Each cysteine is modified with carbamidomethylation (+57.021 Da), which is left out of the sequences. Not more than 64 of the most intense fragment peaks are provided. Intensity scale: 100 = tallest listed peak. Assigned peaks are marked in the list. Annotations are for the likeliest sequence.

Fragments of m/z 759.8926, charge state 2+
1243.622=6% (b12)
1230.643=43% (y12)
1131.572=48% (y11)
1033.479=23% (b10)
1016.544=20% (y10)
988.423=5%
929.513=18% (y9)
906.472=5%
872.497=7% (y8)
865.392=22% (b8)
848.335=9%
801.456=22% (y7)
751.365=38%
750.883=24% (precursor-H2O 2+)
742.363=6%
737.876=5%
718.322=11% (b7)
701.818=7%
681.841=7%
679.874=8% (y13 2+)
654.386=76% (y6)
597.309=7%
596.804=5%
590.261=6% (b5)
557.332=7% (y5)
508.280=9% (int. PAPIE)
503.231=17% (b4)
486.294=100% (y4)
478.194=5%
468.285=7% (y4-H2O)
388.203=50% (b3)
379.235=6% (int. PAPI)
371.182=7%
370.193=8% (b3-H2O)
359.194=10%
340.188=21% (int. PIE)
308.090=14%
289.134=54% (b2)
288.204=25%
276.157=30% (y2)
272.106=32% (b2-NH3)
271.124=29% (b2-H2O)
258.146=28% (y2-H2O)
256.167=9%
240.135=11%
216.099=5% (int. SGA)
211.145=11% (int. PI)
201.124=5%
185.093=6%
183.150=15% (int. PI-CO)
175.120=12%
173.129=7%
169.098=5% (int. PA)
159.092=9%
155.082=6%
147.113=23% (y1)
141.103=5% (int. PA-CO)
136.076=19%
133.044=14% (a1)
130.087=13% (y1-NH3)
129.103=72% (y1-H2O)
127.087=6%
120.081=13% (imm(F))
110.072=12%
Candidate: CKVN[Deamidated]SGAFPAPIEK 99%
Modified residues: deamidation on N4 | Mass error: +10.4 ppm | Matched intensity: 78% | Observed mass: 1517.771 Da | Order not shown by the fragments: P11-I12

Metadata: Sample: Homo sapiens. For digestion, trypsin was used. Fragment spectra were generated by HCD and measured on Q Exactive.